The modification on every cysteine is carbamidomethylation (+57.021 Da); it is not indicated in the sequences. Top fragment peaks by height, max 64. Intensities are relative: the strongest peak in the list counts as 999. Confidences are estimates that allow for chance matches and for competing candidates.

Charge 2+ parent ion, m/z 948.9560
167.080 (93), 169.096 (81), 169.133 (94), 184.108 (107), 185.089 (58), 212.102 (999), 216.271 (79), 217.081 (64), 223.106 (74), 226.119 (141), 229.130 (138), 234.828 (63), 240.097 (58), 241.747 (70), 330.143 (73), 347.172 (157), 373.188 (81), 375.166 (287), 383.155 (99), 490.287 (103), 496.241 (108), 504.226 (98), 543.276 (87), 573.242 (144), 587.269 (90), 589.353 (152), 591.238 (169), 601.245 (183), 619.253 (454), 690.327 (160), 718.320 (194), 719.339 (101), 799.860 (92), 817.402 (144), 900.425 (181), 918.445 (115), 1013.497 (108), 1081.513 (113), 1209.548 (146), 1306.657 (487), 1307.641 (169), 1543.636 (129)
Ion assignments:
mz,ion
490.29,y4
589.35,y5 +V
1306.66,y12
217.08,b2 +TD
591.24,b5 +PNY
Leading candidate: TDPNYPAGFMDVVTIEK (high)
Elemental formula: C85H129N19O28S; Theoretical neutral mass: 1895.8975 Da; Precursor error: -0.0 ppm; Cleavages seen: 4 of 16; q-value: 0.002; Protein match: Small ribosomal subunit protein eS4 (g.8227, A0A1B6GS17); Residues: 92-108; Precursor neutral mass: 1895.897 Da

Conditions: Sample conditions: organism: Cuerna striata; material: spermatostyles (pooled from several males); extract: SDS-PAGE gel slice, in-gel tryptic digest; fraction: gel slice 3. Proteolysis was carried out with trypsin. Analysis was carried out on Orbitrap Fusion Lumos.